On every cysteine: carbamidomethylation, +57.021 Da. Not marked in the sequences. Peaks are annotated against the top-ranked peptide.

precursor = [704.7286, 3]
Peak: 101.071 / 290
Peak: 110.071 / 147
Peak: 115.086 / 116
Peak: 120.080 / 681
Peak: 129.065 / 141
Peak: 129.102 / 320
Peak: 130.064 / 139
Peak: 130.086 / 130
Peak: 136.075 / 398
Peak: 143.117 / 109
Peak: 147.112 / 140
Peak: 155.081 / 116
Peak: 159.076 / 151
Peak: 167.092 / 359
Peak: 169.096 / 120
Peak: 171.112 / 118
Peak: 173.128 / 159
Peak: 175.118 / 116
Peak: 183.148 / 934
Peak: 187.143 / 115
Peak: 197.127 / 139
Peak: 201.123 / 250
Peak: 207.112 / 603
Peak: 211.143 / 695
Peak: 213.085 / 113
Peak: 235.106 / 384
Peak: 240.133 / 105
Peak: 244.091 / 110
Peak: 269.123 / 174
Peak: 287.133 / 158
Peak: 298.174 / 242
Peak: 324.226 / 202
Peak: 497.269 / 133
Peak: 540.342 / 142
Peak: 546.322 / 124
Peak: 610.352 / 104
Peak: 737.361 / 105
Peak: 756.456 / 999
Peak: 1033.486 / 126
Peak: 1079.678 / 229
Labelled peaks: 101.071 [Imm-Q]; 120.080 [Imm-F]; 129.102 [y1-H2O]; 130.086 [y1-NH3]; 147.112 [y1]; 207.112 [a2]; 235.106 [b2]; 244.091 [int. ADG]; 269.123 [int. QGT-H2O]; 287.133 [int. QGT]; 298.174 [int. PIS]; 324.226 [int. PII]; 497.269 [int. PISAQ]; 540.342 [y10²⁺]; 546.322 [y5]; 610.352 [int. PISAQL]; 756.456 [y7]; 1033.486 [b11]; 1079.678 [y10]
Assignment: SFVQGTVADGAPIIPISAQLK - 90%
Mods: none | Elemental formula: C96H158N24O29 | Mass error: +0.6 ppm | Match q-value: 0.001 | Precursor neutral mass: 2111.164 Da | Order not fixed by the main ion series: S1-F2, V3-A11, P12-I14, P15-I16, S17-L20

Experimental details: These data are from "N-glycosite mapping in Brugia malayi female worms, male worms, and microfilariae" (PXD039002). The sample was prepared from Brugia malayi. Cleaved with trypsin. Acquisition details: instrument Q Exactive, fragmentation HCD.